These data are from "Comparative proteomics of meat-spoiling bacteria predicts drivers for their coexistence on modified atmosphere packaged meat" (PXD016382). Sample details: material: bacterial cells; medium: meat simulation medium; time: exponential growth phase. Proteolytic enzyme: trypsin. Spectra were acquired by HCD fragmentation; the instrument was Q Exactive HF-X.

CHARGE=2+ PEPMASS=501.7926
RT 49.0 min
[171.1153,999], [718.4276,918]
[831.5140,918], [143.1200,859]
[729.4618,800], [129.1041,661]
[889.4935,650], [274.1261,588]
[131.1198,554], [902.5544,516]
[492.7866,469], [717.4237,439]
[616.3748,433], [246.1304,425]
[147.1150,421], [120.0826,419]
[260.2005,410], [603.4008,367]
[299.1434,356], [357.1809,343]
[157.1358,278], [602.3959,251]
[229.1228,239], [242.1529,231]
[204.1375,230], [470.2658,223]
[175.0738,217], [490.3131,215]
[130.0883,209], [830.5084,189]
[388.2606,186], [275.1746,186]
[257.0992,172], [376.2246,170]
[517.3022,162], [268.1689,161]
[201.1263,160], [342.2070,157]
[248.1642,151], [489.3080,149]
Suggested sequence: IC[Carbamidomethyl]IDGAILK
Confidence: almost certain, 99%
PTMs: carbamidomethylation on C2 | Molecular formula: C44H79N11O13S | Bond coverage: 5 of 8 | Protein: Glutaminase (glsA, A0A1D2KID4) | Position in protein: 215-223 | Protein's organism: Brochothrix thermosphacta | Observed mass: 1001.571 Da | Order not shown by the fragments: D4-I7
Peak labels: y1 (147.1150) | y2 (260.2005) | y6 (616.3748) | y7 (729.4618) | y8 (889.4935) | b2 (274.1261) | y1-H2O (129.1041) | y1-NH3 (130.0883) | a2 (246.1304) | precursor-H2O^2 (492.7866) | int. GAI (242.1529) | int. IDGA (357.1809)